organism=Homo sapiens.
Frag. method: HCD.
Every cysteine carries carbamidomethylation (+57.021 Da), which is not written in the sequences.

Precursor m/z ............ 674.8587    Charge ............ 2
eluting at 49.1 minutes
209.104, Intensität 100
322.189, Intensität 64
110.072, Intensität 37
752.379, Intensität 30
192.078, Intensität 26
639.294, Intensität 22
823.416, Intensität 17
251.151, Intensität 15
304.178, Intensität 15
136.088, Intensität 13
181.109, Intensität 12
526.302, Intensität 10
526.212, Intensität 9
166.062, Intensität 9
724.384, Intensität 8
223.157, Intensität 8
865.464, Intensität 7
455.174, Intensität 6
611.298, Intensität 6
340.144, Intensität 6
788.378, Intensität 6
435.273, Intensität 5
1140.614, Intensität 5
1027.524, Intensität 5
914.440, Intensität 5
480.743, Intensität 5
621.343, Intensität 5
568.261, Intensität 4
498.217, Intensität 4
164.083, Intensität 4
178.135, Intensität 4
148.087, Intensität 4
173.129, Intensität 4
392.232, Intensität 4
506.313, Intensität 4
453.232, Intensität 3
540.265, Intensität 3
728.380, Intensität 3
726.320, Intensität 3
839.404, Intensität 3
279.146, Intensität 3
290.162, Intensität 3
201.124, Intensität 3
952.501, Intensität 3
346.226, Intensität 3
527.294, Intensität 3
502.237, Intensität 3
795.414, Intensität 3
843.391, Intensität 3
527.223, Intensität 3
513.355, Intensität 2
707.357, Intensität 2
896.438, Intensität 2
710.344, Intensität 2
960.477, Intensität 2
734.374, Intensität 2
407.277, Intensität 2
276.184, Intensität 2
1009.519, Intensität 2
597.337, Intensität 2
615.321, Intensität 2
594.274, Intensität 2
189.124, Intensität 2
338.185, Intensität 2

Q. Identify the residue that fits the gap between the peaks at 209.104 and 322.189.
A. The peaks are 113.085 apart, matching leucine or isoleucine (L/I) with residue mass 113.084.

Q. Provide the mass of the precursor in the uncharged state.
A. 1347.703 Da = 2 × (m/z − 1.00728).

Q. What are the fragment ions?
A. y2 = 189.12; y5 = 526.30; y6 = 597.34; y7 = 728.38; y9 = 914.44; y10 = 1027.52; y11 = 1140.61; b2 = 209.10; b3 = 322.19; b4 = 435.27; b5 = 506.31; b6 = 621.34; b7 = 752.38; b8 = 823.42; b9 = 960.48; b9(2+) = 480.74; y9-H2O = 896.44; y10-H2O = 1009.52; b3-H2O = 304.18; b7-H2O = 734.37; a2 = 181.11; a4 = 407.28; a7 = 724.38; int IS-CO = 173.13; int IS = 201.12; int HL-CO = 223.16; int HL = 251.15; int HIS = 338.19; int MAH = 340.14; int MAHI = 453.23; int DMAH = 455.17; imm. H = 110.07

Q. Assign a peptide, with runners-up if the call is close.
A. AHLLADMAHISGL
Chance of being right: 0.99